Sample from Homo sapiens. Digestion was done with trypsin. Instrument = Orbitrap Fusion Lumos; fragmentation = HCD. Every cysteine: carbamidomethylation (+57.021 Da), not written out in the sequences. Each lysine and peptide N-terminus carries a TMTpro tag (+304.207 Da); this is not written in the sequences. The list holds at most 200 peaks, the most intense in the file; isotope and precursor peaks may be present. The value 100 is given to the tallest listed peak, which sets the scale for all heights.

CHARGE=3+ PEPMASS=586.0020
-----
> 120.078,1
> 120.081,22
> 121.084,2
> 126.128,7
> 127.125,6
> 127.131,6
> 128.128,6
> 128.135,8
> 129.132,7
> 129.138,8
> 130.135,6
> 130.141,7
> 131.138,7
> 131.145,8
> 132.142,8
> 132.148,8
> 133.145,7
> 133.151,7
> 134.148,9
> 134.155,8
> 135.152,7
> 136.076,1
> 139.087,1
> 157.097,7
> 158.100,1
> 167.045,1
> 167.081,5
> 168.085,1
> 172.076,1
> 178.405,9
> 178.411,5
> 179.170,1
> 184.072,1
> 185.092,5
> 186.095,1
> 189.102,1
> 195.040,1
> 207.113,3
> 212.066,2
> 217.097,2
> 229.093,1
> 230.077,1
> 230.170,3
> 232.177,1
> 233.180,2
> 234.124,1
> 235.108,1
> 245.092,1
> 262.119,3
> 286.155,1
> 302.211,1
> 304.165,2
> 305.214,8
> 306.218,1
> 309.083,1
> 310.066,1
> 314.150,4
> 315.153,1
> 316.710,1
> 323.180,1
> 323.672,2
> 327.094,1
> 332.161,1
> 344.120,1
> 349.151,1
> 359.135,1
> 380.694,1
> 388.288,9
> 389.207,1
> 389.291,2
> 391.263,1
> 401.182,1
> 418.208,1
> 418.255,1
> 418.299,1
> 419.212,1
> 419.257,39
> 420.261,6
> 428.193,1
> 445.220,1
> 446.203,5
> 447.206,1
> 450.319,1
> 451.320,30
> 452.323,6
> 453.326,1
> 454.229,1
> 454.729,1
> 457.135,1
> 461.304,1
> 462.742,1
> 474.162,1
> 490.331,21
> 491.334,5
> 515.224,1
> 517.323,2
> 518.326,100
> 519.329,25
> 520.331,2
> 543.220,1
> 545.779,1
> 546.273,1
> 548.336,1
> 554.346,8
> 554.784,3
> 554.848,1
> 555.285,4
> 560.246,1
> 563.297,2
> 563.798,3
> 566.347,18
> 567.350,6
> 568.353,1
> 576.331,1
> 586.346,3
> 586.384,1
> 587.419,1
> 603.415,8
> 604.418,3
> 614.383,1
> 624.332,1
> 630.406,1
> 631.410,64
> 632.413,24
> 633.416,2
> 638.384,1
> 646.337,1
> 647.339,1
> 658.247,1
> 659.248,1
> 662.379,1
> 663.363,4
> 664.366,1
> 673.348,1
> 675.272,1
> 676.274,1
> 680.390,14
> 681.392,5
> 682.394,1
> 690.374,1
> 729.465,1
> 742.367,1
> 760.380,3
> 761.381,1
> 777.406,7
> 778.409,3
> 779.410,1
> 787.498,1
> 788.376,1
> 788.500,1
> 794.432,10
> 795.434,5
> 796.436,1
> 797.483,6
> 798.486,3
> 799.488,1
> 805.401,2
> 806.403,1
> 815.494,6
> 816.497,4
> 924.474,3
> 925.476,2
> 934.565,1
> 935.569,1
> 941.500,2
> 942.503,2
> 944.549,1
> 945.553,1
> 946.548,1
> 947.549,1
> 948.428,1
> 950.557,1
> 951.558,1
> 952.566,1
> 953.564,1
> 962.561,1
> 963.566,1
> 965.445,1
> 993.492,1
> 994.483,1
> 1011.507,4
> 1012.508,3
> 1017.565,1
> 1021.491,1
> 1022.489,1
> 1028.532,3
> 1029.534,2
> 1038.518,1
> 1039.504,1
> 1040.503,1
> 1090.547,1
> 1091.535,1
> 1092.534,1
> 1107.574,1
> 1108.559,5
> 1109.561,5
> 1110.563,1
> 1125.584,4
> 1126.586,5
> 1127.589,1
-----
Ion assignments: 451.320 -> y1 +K; 566.347 -> y2 +D; 680.390 -> y3 +N; 794.432 -> y4 +N; 941.500 -> y5 +F; 1028.532 -> y6 +S; 1125.584 -> y7 +P; 563.297 -> y7++; 419.257 -> b1 +N; 518.326 -> b2 +V; 631.410 -> b3 +I; 815.494 -> b5 +PS; 962.561 -> b6 +F; 548.336 -> y2-H2O; 662.379 -> y3-H2O; 663.363 -> y3-NH3; 777.406 -> y4-NH3; 389.207 -> y4-NH3++; 924.474 -> y5-NH3; 462.742 -> y5-NH3++; 1011.507 -> y6-NH3; 1107.574 -> y7-H2O; 1108.559 -> y7-NH3; 554.784 -> y7-NH3++; 614.383 -> b3-NH3; 797.483 -> b5-H2O; 944.549 -> b6-H2O; 391.263 -> a1; 490.331 -> a2; 603.415 -> a3; 787.498 -> a5; 934.565 -> a6; 157.097 -> internal PS-CO; 167.081 -> internal PS-H2O; 185.092 -> internal PS; 207.113 -> internal SF-CO; 217.097 -> internal SF-H2O; 229.093 -> internal NN; 230.077 -> internal ND; 234.124 -> internal FN-CO; 235.108 -> internal SF; 262.119 -> internal FN; 314.150 -> internal PSF-H2O; 332.161 -> internal PSF; 344.120 -> internal NND; 349.151 -> internal SFN; 446.203 -> internal PSFN; 560.246 -> internal PSFNN; 675.272 -> internal PSFNND; 120.081 -> F immonium; 305.214 -> tag ion; 126.128 -> tag reporter; 127.125 -> tag reporter; 127.131 -> tag reporter; 128.128 -> tag reporter; 128.135 -> tag reporter; 129.132 -> tag reporter; 129.138 -> tag reporter; 130.135 -> tag reporter; 130.141 -> tag reporter; 131.138 -> tag reporter; 131.145 -> tag reporter; 132.142 -> tag reporter; 132.148 -> tag reporter; 133.145 -> tag reporter; 133.151 -> tag reporter; 134.148 -> tag reporter; 134.155 -> tag reporter; 135.152 -> tag reporter; 121.084 -> F immonium M+1; 158.100 -> internal PS-CO M+1; 168.085 -> internal PS-H2O M+1; 186.095 -> internal PS M+1; 306.218 -> tag ion M+1; 315.153 -> internal PSF-H2O M+1; 420.261 -> b1 M+1; 447.206 -> internal PSFN M+1; 452.323 -> y1 M+1; 453.326 -> y1 M+2; 491.334 -> a2 M+1; 519.329 -> b2 M+1; 520.331 -> b2 M+2; 555.285 -> y7-NH3++ M+1; 563.798 -> y7++ M+1; 567.350 -> y2 M+1; 568.353 -> y2 M+2; 604.418 -> a3 M+1; 632.413 -> b3 M+1; 633.416 -> b3 M+2; 664.366 -> y3-NH3 M+1; 676.274 -> internal PSFNND M+1; 681.392 -> y3 M+1; 682.394 -> y3 M+2; 778.409 -> y4-NH3 M+1; 779.410 -> y4-NH3 M+2; 788.500 -> a5 M+1; 795.434 -> y4 M+1; 796.436 -> y4 M+2; 798.486 -> b5-H2O M+1; 799.488 -> b5-H2O M+2; 816.497 -> b5 M+1; 925.476 -> y5-NH3 M+1; 935.569 -> a6 M+1; 942.503 -> y5 M+1; 945.553 -> b6-H2O M+1; 946.548 -> b6-H2O M+2; 963.566 -> b6 M+1; 1012.508 -> y6-NH3 M+1; 1029.534 -> y6 M+1; 1109.561 -> y7-NH3 M+1; 1110.563 -> y7-NH3 M+2; 1126.586 -> y7 M+1; 1127.589 -> y7 M+2
Top candidate: NVIPSFNNDK
ID confidence: almost certain, 99%
Calculated monoisotopic mass: 1754.9812 Da; Share of listed intensity explained: 87%; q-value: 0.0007; Species: Homo sapiens; Precursor neutral mass: 1754.984 Da